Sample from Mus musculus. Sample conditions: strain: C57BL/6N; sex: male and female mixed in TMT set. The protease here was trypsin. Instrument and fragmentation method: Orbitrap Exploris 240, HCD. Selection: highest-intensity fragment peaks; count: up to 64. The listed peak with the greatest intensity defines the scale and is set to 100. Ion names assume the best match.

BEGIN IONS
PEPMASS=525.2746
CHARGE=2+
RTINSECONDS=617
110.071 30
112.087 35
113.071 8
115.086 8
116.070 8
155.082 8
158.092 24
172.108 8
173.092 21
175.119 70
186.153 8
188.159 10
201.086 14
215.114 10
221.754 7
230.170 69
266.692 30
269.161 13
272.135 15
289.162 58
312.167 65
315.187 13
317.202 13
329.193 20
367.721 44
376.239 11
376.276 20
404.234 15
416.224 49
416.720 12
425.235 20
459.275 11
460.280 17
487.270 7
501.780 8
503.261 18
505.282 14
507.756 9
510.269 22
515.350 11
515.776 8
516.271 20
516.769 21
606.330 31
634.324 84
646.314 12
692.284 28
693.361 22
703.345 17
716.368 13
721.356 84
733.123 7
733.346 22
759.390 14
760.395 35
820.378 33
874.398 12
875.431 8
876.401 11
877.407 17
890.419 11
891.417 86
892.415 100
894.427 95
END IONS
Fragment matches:
175.119  y1 +R
329.193  y3 +PG
416.224  y4 +S
646.314  y6 +TE
733.346  y7 +S
317.202  b1 +(+229.16)-S
404.234  b2 +S
505.282  b3 +T
634.324  b4 +E
721.356  b5 +S
875.431  b7 +PG
158.092  y1-NH3
215.114  y2-NH3
312.167  y3-NH3
487.270  b3-H2O
703.345  b5-H2O
376.239  a2
606.330  a4
693.361  a5
516.271  precursor-H2O++
112.087  imm(R-NH3)
230.170  tag ion
516.769  precursor-H2O++ 13C
Putative peptide: (+229.16)-SSTESPGR
Estimated probability: 0.99
Close rivals: n/a
PTMs: a TMT 6/10/11-plex tag on the N-terminus | Formula: C39[13C]4H73N12[15N]O17 | Calculated mass: 1048.5352 Da | Mass error: -0.5 ppm | Explained intensity: 44% | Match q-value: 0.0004 | Species: Mus musculus | Measured neutral mass: 1048.535 Da | Order not fixed by the main ion series: P6-G7